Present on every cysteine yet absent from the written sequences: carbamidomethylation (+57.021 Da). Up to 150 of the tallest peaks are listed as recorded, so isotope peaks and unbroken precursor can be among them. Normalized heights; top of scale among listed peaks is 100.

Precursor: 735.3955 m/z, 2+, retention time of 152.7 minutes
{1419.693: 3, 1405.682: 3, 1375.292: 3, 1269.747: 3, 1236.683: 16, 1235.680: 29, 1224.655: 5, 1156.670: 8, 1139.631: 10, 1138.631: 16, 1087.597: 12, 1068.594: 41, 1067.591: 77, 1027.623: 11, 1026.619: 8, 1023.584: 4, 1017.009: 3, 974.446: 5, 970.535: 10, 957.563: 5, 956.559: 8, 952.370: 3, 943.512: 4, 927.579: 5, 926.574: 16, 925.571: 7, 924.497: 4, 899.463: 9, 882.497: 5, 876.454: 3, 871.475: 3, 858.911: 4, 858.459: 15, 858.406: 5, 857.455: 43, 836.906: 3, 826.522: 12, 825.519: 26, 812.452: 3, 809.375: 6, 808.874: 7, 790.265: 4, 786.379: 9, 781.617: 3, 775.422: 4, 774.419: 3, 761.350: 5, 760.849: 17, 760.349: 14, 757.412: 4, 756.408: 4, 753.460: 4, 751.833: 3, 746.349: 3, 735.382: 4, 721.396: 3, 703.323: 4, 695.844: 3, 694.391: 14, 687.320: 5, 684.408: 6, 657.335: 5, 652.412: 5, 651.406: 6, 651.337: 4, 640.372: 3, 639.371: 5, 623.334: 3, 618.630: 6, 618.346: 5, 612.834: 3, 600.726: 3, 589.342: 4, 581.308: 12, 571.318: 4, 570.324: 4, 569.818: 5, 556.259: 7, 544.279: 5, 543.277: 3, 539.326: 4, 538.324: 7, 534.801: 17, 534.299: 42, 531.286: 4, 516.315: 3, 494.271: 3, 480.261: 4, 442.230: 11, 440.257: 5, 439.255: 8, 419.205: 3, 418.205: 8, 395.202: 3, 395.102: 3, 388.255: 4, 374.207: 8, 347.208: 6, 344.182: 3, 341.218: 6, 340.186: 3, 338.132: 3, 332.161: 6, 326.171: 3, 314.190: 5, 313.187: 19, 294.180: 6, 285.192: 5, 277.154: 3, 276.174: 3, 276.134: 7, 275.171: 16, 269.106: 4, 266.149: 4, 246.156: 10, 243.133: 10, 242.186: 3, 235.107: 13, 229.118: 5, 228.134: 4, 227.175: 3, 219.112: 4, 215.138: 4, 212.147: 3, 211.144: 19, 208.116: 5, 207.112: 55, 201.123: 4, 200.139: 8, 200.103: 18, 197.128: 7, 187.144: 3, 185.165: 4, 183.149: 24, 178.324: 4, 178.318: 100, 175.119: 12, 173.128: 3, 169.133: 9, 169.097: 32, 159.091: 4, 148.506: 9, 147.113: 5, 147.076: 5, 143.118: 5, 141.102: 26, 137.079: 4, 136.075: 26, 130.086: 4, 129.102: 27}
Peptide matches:
#1 SFPAPIYLTWFK	very strong, 99%
PTMs: none
Formula: C76H104N14O16
Error: +0.7 ppm
Intensity explained: 39%
Neutral mass: 1468.776 Da
Peptide ends: one end was not made by the enzyme
Order taken from the database: S1-F2
Fragment matches: 1067.591 (y8), 207.112 (a2), 857.455 (y6), 534.299 (y8 2+), 1068.594 (y8 iso1), 1235.680 (y10), 129.102 (y1-H2O), 136.075 (immonium Y), 534.801 (y8 2+ iso1), 1236.683 (y10 iso1), 1138.631 (y9), 858.459 (y6 iso1), 694.391 (y5), 235.107 (b2), 581.308 (y4), 1139.631 (y9 iso1), 970.535 (y7), 374.207 (internal-PIY), 332.161 (b3), 294.180 (y2), 618.346 (y10 2+), 147.113 (y1), 569.818 (y9 2+), 208.116 (a2 iso1), 137.079 (immonium Y iso1), 480.261 (y3), 570.324 (y9 2+ iso1), 159.091 (immonium W), 130.086 (y1-NH3), 266.149 (internal-PAP), 871.475 (b8-H2O), 277.154 (y2-NH3), 774.419 (internal-PIYLTW)

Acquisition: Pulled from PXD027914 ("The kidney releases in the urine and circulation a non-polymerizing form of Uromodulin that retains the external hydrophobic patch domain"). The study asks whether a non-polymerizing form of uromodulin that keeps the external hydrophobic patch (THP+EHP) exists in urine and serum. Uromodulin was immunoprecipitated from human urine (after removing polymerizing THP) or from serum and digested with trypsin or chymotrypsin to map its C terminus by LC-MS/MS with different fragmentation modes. Conditions of this sample: organism: Homo sapiens; method: Orbitrap Fusion Lumos, trypsin digest, EThcD. Proteins were digested with trypsin. The method of fragmentation was HCD.